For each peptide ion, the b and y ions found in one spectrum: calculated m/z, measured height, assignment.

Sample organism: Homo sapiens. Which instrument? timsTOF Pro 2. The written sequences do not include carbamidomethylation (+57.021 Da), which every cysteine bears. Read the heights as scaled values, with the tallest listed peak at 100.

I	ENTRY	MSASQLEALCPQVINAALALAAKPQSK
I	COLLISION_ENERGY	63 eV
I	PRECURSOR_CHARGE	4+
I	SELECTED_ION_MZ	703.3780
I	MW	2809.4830
n;mz;rel_int;Annotation
1;234.145;74;y2
2;290.117;50;b3
3;365.216;78;y7++
4;377.149;100;b4
5;459.256;54;y4
6;505.208;71;b5
7;587.351;64;y5
8;618.292;58;b6
9;729.425;29;y7
10;747.334;27;b7
11;818.371;68;b8
12;842.509;20;y8
13;860.509;10;y17++
14;913.547;36;y9
15;1026.631;41;y10
16;1097.668;47;y11
17;1282.748;9;y13
18;1395.832;33;y14
19;1494.900;32;y15

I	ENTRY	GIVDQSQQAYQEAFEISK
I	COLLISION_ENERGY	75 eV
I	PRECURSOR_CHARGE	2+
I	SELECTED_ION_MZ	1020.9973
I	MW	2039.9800
n;mz;rel_int;Annotation
1;234.145;37;y2
2;270.181;34;b3
3;347.229;25;y3
4;385.208;19;b4
5;476.271;100;y4
6;513.267;27;b5
7;600.299;45;b6
8;623.340;46;y5
9;694.377;43;y6
10;728.357;19;b7
11;823.420;46;y7
12;856.416;29;b8
13;927.453;27;b9
14;951.478;73;y8
15;1114.542;58;y9
16;1185.579;43;y10
17;1218.575;5;b11
18;1313.637;16;y11
19;1347.618;18;b12
20;1418.655;14;b13
21;1441.696;29;y12
22;1528.728;22;y13
23;1694.766;11;b15
24;1771.813;22;y15

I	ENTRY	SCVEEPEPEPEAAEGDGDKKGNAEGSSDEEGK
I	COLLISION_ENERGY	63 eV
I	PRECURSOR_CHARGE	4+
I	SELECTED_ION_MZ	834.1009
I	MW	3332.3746
n;mz;rel_int;Annotation
1;248.070;82;b2
2;347.138;33;b3
3;462.219;24;y4
4;476.181;60;b4
5;605.224;33;b5
6;664.278;34;y6
7;718.337;100;y14++
8;808.332;33;y8
9;861.874;74;y17++
10;890.385;96;y18++
11;937.375;83;y9
12;954.906;97;y19++
13;990.425;72;y20++
14;1008.412;12;y10
15;1057.414;57;b9
16;1122.455;21;y11
17;1138.991;33;y23++
18;1179.476;54;y12
19;1203.512;46;y24++
20;1252.039;54;y25++
21;1307.571;47;y13
22;1316.560;64;y26++

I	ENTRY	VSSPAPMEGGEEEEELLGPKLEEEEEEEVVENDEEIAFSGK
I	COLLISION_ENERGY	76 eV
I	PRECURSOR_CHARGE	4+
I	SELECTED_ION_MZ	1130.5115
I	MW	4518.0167
n;mz;rel_int;Annotation
1;147.113;72;y1
2;204.134;70;y2
3;274.140;100;b3
4;291.166;100;y3
5;371.193;58;b4
6;438.235;98;y4
7;442.230;48;b5
8;509.272;62;y5
9;555.259;93;y10++
10;622.356;85;y6
11;670.323;72;b7
12;718.849;59;y13++
13;751.398;37;y7
14;783.370;41;y14++
15;799.365;43;b8
16;856.387;41;b9
17;880.441;59;y8
18;912.413;24;y16++
19;913.408;34;b10
20;995.468;41;y9
21;1041.455;11;y18++
22;1042.451;35;b11
23;1109.511;70;y10
24;1155.046;69;b22++
25;1170.498;52;y20++
26;1171.494;32;b12
27;1219.568;72;b23++
28;1238.554;41;y11
29;1284.089;49;b24++
30;1300.536;36;b13
31;1337.622;62;y12
32;1339.614;38;y23++
33;1348.610;62;b25++
34;1413.131;49;b26++
35;1436.690;36;y13
36;1542.174;41;b28++
37;1558.621;44;b15
38;1565.733;17;y14
39;1591.708;31;b29++
40;1641.243;32;b30++
41;1671.705;39;b16
42;1694.776;16;y15
43;1705.764;28;b31++
44;1784.789;16;b17

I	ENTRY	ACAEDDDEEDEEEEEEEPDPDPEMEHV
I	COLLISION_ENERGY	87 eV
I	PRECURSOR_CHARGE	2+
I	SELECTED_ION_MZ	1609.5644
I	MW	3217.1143
n;mz;rel_int;Annotation
1;232.075;65;b2
2;255.145;100;y2
3;303.112;59;b3
4;384.188;52;y3
5;432.155;8;b4
6;515.228;47;y4
7;547.182;40;b5
8;662.209;21;b6
9;741.324;84;y6
10;777.236;51;b7
11;856.351;44;y7
12;906.278;23;b8
13;953.403;48;y8
14;1035.321;32;b9
15;1068.430;23;y9
16;1150.348;21;b10
17;1165.483;35;y10
18;1279.390;14;b11
19;1294.526;26;y11
20;1408.433;15;b12
21;1552.611;34;y13
22;1666.518;13;b14
23;1795.561;6;b15
24;1810.696;16;y15
25;1924.603;23;b16

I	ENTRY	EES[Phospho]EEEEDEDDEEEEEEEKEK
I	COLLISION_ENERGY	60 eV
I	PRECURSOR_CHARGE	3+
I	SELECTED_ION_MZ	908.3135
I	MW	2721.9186
n;mz;rel_int;Annotation
1;259.092;100;b2
2;276.155;77;y2
3;396.193;30;y6++
4;404.250;86;y3
5;426.091;43;b3
6;460.714;23;y7++
7;525.235;34;y8++
8;533.293;31;y4
9;555.133;19;b4
10;589.757;46;y9++
11;654.278;28;y10++
12;662.336;58;y5
13;684.176;16;b5
14;711.791;29;y11++
15;769.305;45;y12++
16;791.378;44;y6
17;813.219;18;b6
18;833.826;19;y13++
19;891.340;90;y14++
20;920.421;42;y7
21;942.261;9;b7
22;955.861;40;y15++
23;1020.382;64;y16++
24;1049.463;23;y8
25;1084.903;52;y17++
26;1149.425;18;y18++
27;1178.506;29;y9
28;1224.392;19;b19++
29;1232.924;35;y19++
30;1301.358;10;b10
31;1307.548;12;y10
32;1422.575;4;y11
33;1537.602;13;y12
34;1545.427;17;b12
35;1666.645;9;y13

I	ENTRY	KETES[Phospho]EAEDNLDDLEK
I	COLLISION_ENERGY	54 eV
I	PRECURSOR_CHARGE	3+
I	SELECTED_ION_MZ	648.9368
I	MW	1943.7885
n;mz;rel_int;Annotation
1;258.145;43;b2
2;276.155;36;y2
3;359.193;54;b3
4;389.239;50;y3
5;428.160;38;b7++
6;488.235;64;b4
7;504.266;82;y4
8;619.293;100;y5
9;732.377;22;y6
10;784.276;28;b6
11;846.420;28;y7
12;855.313;19;b7
13;961.447;63;y8
14;984.356;6;b8
15;1090.490;34;y9
16;1213.426;6;b10